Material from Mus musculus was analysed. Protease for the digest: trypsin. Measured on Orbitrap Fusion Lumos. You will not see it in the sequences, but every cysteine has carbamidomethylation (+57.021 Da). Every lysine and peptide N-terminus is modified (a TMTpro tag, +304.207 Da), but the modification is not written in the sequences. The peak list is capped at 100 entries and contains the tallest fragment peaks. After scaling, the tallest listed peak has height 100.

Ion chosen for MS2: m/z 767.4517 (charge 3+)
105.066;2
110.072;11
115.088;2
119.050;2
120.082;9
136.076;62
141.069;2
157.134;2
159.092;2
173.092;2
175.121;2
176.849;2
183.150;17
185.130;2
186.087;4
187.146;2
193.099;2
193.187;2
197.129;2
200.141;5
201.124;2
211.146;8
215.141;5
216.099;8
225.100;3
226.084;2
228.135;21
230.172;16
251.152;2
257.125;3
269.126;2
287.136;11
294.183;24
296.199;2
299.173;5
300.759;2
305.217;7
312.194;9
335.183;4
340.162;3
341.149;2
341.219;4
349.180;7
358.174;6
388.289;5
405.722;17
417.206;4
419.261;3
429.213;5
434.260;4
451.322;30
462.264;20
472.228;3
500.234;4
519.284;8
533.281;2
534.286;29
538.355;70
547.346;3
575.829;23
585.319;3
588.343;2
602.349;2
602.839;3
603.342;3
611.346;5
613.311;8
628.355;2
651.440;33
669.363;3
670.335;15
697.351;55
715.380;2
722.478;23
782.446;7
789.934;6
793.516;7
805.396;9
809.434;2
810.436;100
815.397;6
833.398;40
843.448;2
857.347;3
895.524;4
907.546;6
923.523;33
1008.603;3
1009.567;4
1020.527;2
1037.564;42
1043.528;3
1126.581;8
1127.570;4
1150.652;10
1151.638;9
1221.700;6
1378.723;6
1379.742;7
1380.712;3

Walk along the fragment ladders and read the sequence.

Precursor: m/z 767.4517; charge: 3+; neutral mass: 2299.333 Da.

y ladder (C-terminus first), start = water + proton (19.018):
y1 451.322: +432.304 = K(+304.21)
y2 538.355: +87.033 = S
y3 651.440: +113.085 = L/I
y4 722.478: +71.038 = A
y5 793.516: +71.038 = A
y7 1008.603: +215.087 = a mass that would fit N + T, or Q + S
Difference between MH+ and the last y ion: 1291.74 = an unresolved gap

b ions, from the N-terminus, starting at a proton (1.007):
b1 419.261: +418.254 = N with the terminal +304.21
b2 534.286: +115.025 = D
b3 697.351: +163.065 = Y
b4 810.436: +113.085 = L/I
b5 923.523: +113.087 = L/I
b6 1037.564: +114.041 = N
b7 1150.652: +113.088 = L/I
b8 1221.700: +71.048 = A

The complement of y 1008.603 lies 71.04 from b 1221.700: A

These steps get as far as NDYLLNLAA<gap 215.087>AALSK, leaving the gaps open. Any L could be I.

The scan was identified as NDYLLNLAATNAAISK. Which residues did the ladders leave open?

215.087: TN, 215.091 by calculation
Peptide mass: 2299.303 Da (calculated).

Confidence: 90%
Fragment assignments:
imm. Y	136.076
internal-LA-CO	157.134
internal-AT	173.092
internal-LA	185.130
internal-NA	186.087
internal-LN-CO	200.141
internal-IS	201.124
internal-TN	216.099
internal-LN	228.135
internal-NAA	257.125
internal-ATN-H2O	269.126
internal-ATN	287.136
internal-NLA	299.173
whole tag	305.217
internal-LLN	341.219
internal-AATN	358.174
b1	419.261
y1	451.322
b2	534.286
y2	538.355
y3	651.440
a3	669.363
b3	697.351
y4	722.478
a4	782.446
y5	793.516
b4	810.436
a5	895.524
b5	923.523
y7	1008.603
a6	1009.567
b6-NH3	1020.527
b6	1037.564
b7	1150.652
b8	1221.700